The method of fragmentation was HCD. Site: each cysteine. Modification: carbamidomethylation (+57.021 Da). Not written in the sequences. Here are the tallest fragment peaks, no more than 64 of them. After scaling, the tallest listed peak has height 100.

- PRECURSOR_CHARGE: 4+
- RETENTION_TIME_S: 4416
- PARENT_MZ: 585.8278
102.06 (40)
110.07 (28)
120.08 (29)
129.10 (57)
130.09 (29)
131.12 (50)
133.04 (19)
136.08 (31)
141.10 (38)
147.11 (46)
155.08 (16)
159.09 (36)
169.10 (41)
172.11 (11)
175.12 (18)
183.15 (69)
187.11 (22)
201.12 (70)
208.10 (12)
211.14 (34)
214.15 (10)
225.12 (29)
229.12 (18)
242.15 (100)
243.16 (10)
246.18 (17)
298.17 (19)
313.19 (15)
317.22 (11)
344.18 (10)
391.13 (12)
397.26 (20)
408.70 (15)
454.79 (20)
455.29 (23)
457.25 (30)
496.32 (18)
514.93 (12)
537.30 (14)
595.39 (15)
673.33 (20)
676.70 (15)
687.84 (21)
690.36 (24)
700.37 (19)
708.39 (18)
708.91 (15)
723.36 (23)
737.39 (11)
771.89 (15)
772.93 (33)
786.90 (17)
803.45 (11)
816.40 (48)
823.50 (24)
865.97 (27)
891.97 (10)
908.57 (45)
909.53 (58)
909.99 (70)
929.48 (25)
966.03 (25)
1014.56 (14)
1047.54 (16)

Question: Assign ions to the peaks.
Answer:
- immonium E, 102.06
- immonium H, 110.07
- y1-18, 129.10
- y1-17, 130.09
- immonium Y, 136.08
- y1, 147.11
- immonium W, 159.09
- a2, 214.15
- b2-17, 225.12
- b2, 242.15
- y2, 246.18
- int. PLS, 298.17
- b3, 313.19
- y3, 317.22
- y5, 537.30
- y17(3+), 676.70
- y6, 700.37
- y13(2+), 772.93
- y14(2+), 865.97
- y16(2+), 966.03
- y17(2+), 1014.56

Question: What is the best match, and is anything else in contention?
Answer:
- IQAPLSWELVRPHIYGYAVK | 99%
Another precursor seems to contribute: KNIYGNIEDLVVHIK (3+), giving y3 397.26, y4 496.32, y5 595.39, b6 690.36, y7 823.50